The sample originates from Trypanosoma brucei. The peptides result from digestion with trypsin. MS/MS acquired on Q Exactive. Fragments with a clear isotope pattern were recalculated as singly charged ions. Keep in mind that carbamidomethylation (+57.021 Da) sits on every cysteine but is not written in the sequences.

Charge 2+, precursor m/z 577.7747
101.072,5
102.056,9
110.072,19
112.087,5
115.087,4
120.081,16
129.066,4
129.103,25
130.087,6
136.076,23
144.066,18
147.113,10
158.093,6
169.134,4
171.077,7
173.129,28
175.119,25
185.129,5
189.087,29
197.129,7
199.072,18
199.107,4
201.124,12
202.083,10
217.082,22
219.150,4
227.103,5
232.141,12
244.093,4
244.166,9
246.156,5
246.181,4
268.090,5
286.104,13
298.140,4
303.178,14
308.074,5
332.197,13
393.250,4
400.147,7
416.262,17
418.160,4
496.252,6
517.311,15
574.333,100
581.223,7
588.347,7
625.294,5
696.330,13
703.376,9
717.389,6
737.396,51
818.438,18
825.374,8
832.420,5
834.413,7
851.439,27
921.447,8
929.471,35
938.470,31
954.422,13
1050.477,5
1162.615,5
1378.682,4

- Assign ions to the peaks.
  175.12 is y1, 232.14 is y2, 303.18 is y3, 416.26 is y4, 517.31 is y5, 574.33 is y6, 737.40 is y7, 851.44 is y8, 938.47 is y9, 217.08 is b2, 418.16 is b4, 581.22 is b5, 158.09 is y1-NH3, 834.41 is y8-NH3, 921.45 is y9-NH3, 199.07 is b2-H2O, 286.10 is b3-H2O, 400.15 is b4-H2O, 189.09 is a2, 101.07 is int AG-CO, 129.07 is int AG, 185.13 is int LA, 202.08 is int SN, 112.09 is imm R-NH3, 136.08 is imm Y

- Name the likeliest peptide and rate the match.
  DTSNYGTLAGR (0.99)